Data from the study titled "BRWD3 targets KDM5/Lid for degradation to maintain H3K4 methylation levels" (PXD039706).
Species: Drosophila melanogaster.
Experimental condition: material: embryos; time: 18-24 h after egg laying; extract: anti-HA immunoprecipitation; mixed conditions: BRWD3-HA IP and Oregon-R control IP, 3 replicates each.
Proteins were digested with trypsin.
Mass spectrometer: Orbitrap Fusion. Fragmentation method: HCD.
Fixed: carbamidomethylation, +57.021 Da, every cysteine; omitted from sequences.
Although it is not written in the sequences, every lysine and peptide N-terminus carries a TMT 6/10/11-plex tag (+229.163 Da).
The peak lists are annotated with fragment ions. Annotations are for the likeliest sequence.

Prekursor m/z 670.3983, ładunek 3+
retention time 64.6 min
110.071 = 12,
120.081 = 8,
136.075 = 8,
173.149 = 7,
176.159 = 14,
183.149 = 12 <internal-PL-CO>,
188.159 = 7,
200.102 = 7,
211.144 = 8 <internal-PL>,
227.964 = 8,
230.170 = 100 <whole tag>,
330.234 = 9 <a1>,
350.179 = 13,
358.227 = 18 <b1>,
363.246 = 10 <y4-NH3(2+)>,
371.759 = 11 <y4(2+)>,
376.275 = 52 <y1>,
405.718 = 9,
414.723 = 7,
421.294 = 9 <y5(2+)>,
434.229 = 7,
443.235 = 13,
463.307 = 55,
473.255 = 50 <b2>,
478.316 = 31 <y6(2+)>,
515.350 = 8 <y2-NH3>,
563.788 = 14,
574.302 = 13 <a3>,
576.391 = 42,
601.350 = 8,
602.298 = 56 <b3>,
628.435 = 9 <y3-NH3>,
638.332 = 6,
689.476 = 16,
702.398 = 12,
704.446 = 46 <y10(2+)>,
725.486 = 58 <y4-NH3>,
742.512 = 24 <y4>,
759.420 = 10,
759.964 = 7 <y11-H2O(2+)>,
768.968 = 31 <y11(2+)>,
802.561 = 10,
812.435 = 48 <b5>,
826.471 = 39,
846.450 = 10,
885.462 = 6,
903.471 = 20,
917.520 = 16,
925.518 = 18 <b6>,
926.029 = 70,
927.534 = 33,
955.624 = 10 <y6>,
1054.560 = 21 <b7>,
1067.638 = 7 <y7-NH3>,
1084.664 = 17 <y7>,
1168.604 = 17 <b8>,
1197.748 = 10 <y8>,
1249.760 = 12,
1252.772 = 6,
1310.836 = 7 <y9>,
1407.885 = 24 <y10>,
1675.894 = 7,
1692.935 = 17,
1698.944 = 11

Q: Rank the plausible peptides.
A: QDEPLLENVPIRK, almost certain, 99%

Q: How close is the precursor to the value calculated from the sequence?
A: With a calculated m/z of 670.3980, the error comes to +0.4 ppm.

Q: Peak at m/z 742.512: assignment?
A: At m/z 742.512 the ion is y4, which denotes the last 4 residues (PIRK), charge 1+.

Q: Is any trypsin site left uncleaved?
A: 1, namely after R12.

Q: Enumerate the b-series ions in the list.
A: b1, b2, b3, b5, b6, b7 and b8.